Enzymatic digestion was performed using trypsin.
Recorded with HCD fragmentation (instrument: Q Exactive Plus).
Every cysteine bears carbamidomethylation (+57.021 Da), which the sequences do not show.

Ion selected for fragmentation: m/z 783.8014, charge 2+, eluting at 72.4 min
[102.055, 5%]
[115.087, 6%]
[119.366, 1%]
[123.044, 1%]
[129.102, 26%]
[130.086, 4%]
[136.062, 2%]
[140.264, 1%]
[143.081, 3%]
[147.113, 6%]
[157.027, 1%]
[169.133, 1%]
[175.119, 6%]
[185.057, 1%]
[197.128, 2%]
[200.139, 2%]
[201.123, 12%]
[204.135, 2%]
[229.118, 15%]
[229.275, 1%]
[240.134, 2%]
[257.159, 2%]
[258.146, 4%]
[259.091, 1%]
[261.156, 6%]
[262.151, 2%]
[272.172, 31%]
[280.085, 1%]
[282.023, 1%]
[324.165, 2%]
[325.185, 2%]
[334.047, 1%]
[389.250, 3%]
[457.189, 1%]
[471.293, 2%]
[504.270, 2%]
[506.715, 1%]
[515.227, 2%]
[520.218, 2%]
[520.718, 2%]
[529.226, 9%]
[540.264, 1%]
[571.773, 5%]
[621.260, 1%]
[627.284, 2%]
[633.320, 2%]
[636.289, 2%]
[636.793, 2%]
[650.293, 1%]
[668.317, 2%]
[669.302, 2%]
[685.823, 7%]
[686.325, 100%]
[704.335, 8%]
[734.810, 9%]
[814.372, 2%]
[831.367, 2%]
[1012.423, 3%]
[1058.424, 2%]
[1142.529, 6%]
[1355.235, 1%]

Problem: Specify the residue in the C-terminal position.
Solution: Lysine (K)

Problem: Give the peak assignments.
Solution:
ion	m/z
imm E	102.055
y1-H2O+	129.102
y1-NH3+	130.086
y1+	147.113
a2+	201.123
y2+	204.135
b2+	229.118
y3+	261.156
y4+	389.250
b5-H3PO4+	540.264
y6+	633.320
precursor-H3PO4++	734.810

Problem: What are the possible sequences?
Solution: VELS[Phospho]ES[Phospho]EEDKGGK
How sure: very high, 99%

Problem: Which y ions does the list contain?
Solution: y1, y2, y3, y4 and y6.

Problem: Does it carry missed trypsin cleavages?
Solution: 1 left uncut: after K10.

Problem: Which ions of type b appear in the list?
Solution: b2.